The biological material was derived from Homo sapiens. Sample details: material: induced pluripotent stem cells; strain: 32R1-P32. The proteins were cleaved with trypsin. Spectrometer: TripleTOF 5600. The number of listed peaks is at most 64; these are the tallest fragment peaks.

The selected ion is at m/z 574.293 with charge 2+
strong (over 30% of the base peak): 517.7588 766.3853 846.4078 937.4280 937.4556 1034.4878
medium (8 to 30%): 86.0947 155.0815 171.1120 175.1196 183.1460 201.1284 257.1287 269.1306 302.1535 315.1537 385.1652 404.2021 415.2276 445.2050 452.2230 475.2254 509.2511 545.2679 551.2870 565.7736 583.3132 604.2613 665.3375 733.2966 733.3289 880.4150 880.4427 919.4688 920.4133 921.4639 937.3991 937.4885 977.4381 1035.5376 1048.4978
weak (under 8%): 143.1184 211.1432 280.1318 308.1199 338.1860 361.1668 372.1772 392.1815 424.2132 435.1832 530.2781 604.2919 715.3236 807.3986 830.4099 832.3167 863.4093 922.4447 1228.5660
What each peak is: {"86.0947": "imm L/I", "155.0815": "int. PG", "175.1196": "y1", "183.1460": "a2", "211.1432": "b2", "338.1860": "y2", "452.2230": "y3", "509.2511": "y9-NH3^2+", "517.7588": "y9^2+", "551.2870": "y4", "565.7736": "precursor-NH3^2+", "665.3375": "y5", "766.3853": "y6", "863.4093": "y7-NH3", "880.4150": "y7", "920.4133": "y8-NH3", "937.4556": "y8", "1034.4878": "y9"}
Peptide call: LPGNTNVNYR
Match confidence: secure, 99%
Elemental formula: C49H78N16O16
Calculated mass: 1146.5782 Da
Explained intensity: 48%
Bond coverage: 9 of 9
Protein: Nucleosome-remodeling factor subunit BPTF (BPTF, Q12830)
Protein positions: 1049-1058
Precursor neutral mass: 1146.571 Da
Stretches of unproven order: none